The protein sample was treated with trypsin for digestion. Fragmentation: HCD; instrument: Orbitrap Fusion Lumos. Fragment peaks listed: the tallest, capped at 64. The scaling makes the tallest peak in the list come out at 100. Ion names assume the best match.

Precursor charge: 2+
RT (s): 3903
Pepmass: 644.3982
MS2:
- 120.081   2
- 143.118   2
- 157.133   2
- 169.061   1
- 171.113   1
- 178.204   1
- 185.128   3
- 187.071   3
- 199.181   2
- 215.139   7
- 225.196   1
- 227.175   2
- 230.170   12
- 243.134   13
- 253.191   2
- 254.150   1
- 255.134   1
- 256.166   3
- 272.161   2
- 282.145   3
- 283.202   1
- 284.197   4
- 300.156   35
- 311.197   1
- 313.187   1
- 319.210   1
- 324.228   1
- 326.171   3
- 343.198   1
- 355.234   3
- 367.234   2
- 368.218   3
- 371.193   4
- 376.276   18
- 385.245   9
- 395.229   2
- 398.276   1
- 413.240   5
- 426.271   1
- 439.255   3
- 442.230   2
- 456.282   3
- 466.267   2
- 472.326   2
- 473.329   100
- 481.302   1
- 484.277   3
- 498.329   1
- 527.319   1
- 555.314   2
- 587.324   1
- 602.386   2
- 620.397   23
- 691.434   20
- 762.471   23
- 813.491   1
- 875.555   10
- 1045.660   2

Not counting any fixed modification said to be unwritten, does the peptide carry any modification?
Yes, the peptide is modified: a TMT 6/10/11-plex tag on K10.

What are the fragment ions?
F immonium: 120.08
internal-GL-CO: 143.12
internal-LA-CO: 157.13
internal-EG-H2O: 169.06
internal-GL: 171.11
internal-LA: 185.13
internal-EG: 187.07
internal-LL-CO: 199.18
a2: 215.14
internal-LL: 227.18
tag ion: 230.17
b2: 243.13
internal-LAA: 256.17
a3: 272.16
b3-H2O: 282.15
internal-GLL: 284.20
b3: 300.16
internal-GLLA: 355.23
y1: 376.28
a4: 385.25
b4-H2O: 395.23
b4: 413.24
y2: 473.33
y3-H2O: 602.39
y3: 620.40
y4: 691.43
y5: 762.47
y6: 875.56
y8: 1045.66

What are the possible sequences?
IEGLLAAFPK(+229.16)
Probability: 99%

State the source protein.
Coatomer subunit delta (Arcn1, Q5XJY5), residues 29 to 38.

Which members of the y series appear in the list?
y1, y2, y3, y4, y5, y6 and y8.

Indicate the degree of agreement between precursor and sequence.
Compared with the calculated m/z (644.3973), the error amounts to +1.3 ppm.